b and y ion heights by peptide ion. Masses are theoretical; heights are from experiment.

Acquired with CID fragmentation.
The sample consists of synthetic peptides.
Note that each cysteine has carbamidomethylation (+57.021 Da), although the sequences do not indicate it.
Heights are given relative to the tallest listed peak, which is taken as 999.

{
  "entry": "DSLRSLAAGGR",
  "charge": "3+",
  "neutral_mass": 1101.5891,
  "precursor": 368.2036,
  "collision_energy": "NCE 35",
  "peaks": [[175.119, 120, "y1"], [180.603, 240, "y4^2"], [203.066, 110, "b2"], [216.122, 290, "y5^2"], [232.140, 80, "y2"], [236.629, 20, "b4^2"], [272.664, 50, "y6^2"], [280.145, 20, "b5^2"], [289.162, 979, "y3"], [316.150, 40, "b3"], [336.687, 739, "b6^2"], [360.199, 699, "y4"], [372.206, 20, "b7^2"], [394.230, 290, "y8^2"], [407.725, 999, "b8^2"], [431.236, 949, "y5"], [436.235, 100, "b9^2"], [450.772, 579, "y9^2"], [472.251, 170, "b4"], [494.288, 110, "y10^2"], [544.320, 40, "y6"], [559.283, 30, "b5"], [631.352, 10, "y7"], [672.367, 210, "b6"], [743.405, 130, "b7"]]
}

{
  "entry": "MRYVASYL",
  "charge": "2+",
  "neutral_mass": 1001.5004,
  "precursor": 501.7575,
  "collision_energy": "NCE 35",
  "peaks": [[288.149, 50, "b2"], [295.165, 430, "y2"], [354.679, 10, "b6^2"], [382.197, 180, "y3"], [436.210, 789, "b7^2"], [451.212, 30, "b3"], [453.234, 170, "y4"], [550.281, 330, "b4"], [552.303, 20, "y5"], [621.318, 430, "b5"], [708.350, 579, "b6"], [715.366, 70, "y6"], [871.467, 999, "y7"]]
}

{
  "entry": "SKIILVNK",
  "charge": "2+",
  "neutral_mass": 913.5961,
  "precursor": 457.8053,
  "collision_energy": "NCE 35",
  "peaks": [[147.113, 50, "y1"], [216.134, 380, "b2"], [261.156, 110, "y2"], [293.700, 40, "y5^2"], [327.731, 20, "b6^2"], [329.218, 270, "b3"], [360.224, 90, "y3"], [384.753, 30, "b7^2"], [414.289, 110, "y7^2"], [442.302, 230, "b4"], [473.308, 190, "y4"], [555.386, 90, "b5"], [586.392, 649, "y5"], [654.455, 100, "b6"], [699.476, 999, "y6"], [768.498, 60, "b7"]]
}

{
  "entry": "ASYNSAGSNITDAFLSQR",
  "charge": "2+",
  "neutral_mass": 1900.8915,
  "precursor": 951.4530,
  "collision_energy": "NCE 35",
  "peaks": [[303.178, 60, "y2"], [322.140, 10, "b3"], [390.210, 659, "y3"], [436.183, 70, "b4"], [503.294, 849, "y4"], [523.215, 90, "b5"], [582.804, 10, "y10^2"], [594.252, 110, "b6"], [650.362, 739, "y5"], [651.273, 370, "b7"], [690.349, 30, "y13^2"], [721.399, 500, "y6"], [738.305, 80, "b8"], [790.887, 50, "y15^2"], [836.426, 460, "y7"], [852.348, 120, "b9"], [872.418, 300, "y16^2"], [915.935, 40, "y17^2"], [937.474, 999, "y8"], [965.432, 270, "b10"], [1050.558, 340, "y9"], [1066.480, 100, "b11"], [1164.601, 490, "y10"], [1181.507, 210, "b12"], [1251.633, 230, "y11"], [1252.544, 400, "b13"], [1308.654, 839, "y12"], [1379.691, 280, "y13"], [1399.612, 420, "b14"], [1466.723, 180, "y14"], [1512.697, 180, "b15"], [1599.729, 40, "b16"], [1727.787, 90, "b17"]]
}

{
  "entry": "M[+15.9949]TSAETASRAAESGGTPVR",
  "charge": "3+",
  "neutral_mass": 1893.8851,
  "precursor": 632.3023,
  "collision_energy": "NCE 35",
  "peaks": [[249.090, 175, "b2"], [336.122, 25, "b3"], [371.240, 250, "y3"], [401.706, 100, "y8^2"], [407.159, 50, "b4"], [472.288, 125, "y4"], [476.214, 150, "b9^2"], [511.732, 325, "b10^2"], [529.309, 575, "y5"], [536.202, 75, "b5"], [547.251, 375, "b11^2"], [550.794, 75, "y11^2"], [586.331, 500, "y6"], [594.310, 175, "y12^2"], [611.772, 999, "b12^2"], [655.288, 524, "b13^2"], [673.363, 425, "y7"], [680.352, 300, "y14^2"], [683.799, 200, "b14^2"], [708.287, 50, "b7"], [712.310, 125, "b15^2"], [744.874, 375, "y15^2"], [762.833, 300, "b16^2"], [780.392, 524, "y16^2"], [795.319, 50, "b8"], [802.405, 350, "y8"], [823.908, 924, "y17^2"], [860.894, 100, "b18^2"], [873.442, 100, "y9"], [874.432, 225, "y18^2"], [944.480, 50, "y10"], [1093.494, 50, "b11"]]
}

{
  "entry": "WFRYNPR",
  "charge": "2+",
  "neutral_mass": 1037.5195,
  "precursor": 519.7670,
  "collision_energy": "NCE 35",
  "peaks": [[175.119, 160, "y1"], [272.172, 340, "y2"], [327.163, 20, "b4^2"], [334.155, 70, "b2"], [353.193, 180, "y5^2"], [384.185, 30, "b5^2"], [386.215, 150, "y3"], [426.727, 230, "y6^2"], [432.711, 30, "b6^2"], [490.256, 410, "b3"], [549.278, 899, "y4"], [653.319, 100, "b4"], [705.379, 80, "y5"], [767.362, 999, "b5"], [864.415, 220, "b6"]]
}

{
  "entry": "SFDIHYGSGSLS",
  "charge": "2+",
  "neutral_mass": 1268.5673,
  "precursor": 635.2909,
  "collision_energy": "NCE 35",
  "peaks": [[219.134, 50, "y2"], [235.108, 40, "b2"], [350.135, 110, "b3"], [363.187, 10, "y4"], [404.185, 20, "y8^2"], [450.219, 30, "y5"], [454.201, 30, "b8^2"], [460.727, 20, "y9^2"], [463.219, 40, "b4"], [482.712, 20, "b9^2"], [507.241, 50, "y6"], [518.241, 40, "y10^2"], [526.228, 230, "b10^2"], [582.770, 999, "b11^2"], [591.775, 110, "y11^2"], [600.278, 120, "b5"], [670.304, 80, "y7"], [763.341, 100, "b6"], [807.363, 130, "y8"], [820.362, 50, "b7"], [907.394, 60, "b8"], [920.447, 80, "y9"], [964.416, 70, "b9"], [1035.474, 240, "y10"], [1051.448, 340, "b10"], [1164.532, 30, "b11"]]
}

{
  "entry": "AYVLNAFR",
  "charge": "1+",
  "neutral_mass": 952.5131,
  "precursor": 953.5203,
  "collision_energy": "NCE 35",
  "peaks": [[322.187, 130, "y2"], [334.176, 509, "b3"], [393.224, 240, "y3"], [447.260, 210, "b4"], [507.267, 240, "y4"], [561.303, 320, "b5"], [620.352, 310, "y5"], [632.340, 999, "b6"], [719.420, 300, "y6"], [779.409, 280, "b7"], [882.483, 180, "y7"]]
}

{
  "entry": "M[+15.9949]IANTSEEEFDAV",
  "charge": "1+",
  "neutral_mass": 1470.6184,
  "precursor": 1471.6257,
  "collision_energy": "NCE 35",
  "peaks": [[446.207, 10, "b4"], [547.254, 50, "b5"], [580.261, 10, "y5"], [634.286, 30, "b6"], [709.304, 20, "y6"], [763.329, 70, "b7"], [838.346, 90, "y7"], [892.372, 130, "b8"], [925.379, 60, "y8"], [1021.414, 270, "b9"], [1026.426, 60, "y9"], [1140.469, 140, "y10"], [1168.483, 430, "b10"], [1211.506, 130, "y11"], [1283.510, 889, "b11"], [1324.590, 10, "y12"], [1354.547, 999, "b12"]]
}

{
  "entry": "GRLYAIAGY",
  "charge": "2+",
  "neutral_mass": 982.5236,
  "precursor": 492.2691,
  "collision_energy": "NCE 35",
  "peaks": [[182.081, 559, "y1"], [214.130, 10, "b2"], [239.103, 559, "y2"], [310.140, 589, "y3"], [327.214, 30, "b3"], [373.221, 40, "b7^2"], [401.732, 190, "b8^2"], [423.224, 120, "y4"], [463.758, 20, "y8^2"], [561.314, 120, "b5"], [657.324, 10, "y6"], [674.398, 999, "b6"], [745.436, 979, "b7"], [770.408, 10, "y7"], [802.457, 669, "b8"]]
}

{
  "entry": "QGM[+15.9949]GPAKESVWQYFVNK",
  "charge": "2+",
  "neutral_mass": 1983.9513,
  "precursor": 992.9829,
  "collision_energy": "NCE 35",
  "peaks": [[360.224, 20, "y3"], [507.293, 30, "y4"], [670.356, 40, "y5"], [798.414, 60, "y6"], [826.925, 20, "y14^2"], [862.909, 10, "b15^2"], [900.443, 30, "y15^2"], [902.404, 10, "b9"], [919.930, 20, "b16^2"], [928.954, 30, "y16^2"], [984.494, 999, "y7"], [1170.594, 50, "y9"], [1299.637, 60, "y10"], [1427.732, 20, "y11"], [1724.810, 10, "b15"]]
}

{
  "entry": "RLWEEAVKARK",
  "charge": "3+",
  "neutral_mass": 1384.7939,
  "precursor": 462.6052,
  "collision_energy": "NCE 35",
  "peaks": [[228.640, 45, "b3^2"], [251.677, 182, "y4^2"], [270.192, 91, "b2"], [301.211, 182, "y5^2"], [303.214, 45, "y2"], [336.729, 908, "y6^2"], [357.682, 136, "b5^2"], [374.251, 908, "y3"], [393.201, 91, "b6^2"], [401.251, 545, "y7^2"], [442.735, 136, "b7^2"], [456.272, 409, "b3"], [502.346, 999, "y4"], [558.812, 91, "y9^2"], [585.314, 818, "b4"], [601.414, 318, "y5"], [615.354, 91, "y10^2"], [620.352, 136, "b10^2"], [672.452, 136, "y6"], [714.357, 772, "b5"], [785.394, 590, "b6"], [884.462, 272, "b7"]]
}

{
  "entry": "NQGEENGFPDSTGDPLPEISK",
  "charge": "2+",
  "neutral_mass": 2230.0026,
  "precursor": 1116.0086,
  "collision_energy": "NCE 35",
  "peaks": [[347.229, 10, "y3"], [558.215, 10, "b5"], [573.324, 230, "y5"], [672.258, 30, "b6"], [729.280, 10, "b7"], [783.461, 390, "y7"], [876.348, 120, "b8"], [898.488, 40, "y8"], [955.509, 90, "y9"], [994.958, 60, "y19^2"], [1056.557, 50, "y10"], [1058.987, 30, "y20^2"], [1088.428, 50, "b10"], [1143.589, 100, "y11"], [1175.460, 10, "b11"], [1258.616, 40, "y12"], [1276.508, 20, "b12"], [1355.669, 999, "y13"], [1448.556, 240, "b14"], [1502.737, 60, "y14"], [1559.759, 110, "y15"], [1658.693, 160, "b16"], [1673.802, 80, "y16"], [1802.844, 30, "y17"], [1884.788, 30, "b18"], [1988.908, 20, "y19"], [1997.872, 40, "b19"]]
}

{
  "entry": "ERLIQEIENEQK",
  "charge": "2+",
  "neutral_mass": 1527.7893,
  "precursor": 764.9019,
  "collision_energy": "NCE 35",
  "peaks": [[275.171, 111, "y2"], [286.151, 74, "b2"], [399.235, 74, "b3"], [404.214, 74, "y3"], [512.319, 222, "b4"], [518.257, 444, "y4"], [622.330, 111, "y10^2"], [627.820, 148, "b10^2"], [640.378, 370, "b5"], [647.299, 370, "y5"], [691.849, 111, "b11^2"], [700.381, 999, "y11^2"], [769.420, 222, "b6"], [882.504, 740, "b7"], [889.426, 148, "y7"], [1011.547, 851, "b8"], [1017.485, 111, "y8"], [1125.590, 296, "b9"], [1130.569, 74, "y9"], [1243.653, 111, "y10"], [1254.632, 962, "b10"], [1382.691, 407, "b11"]]
}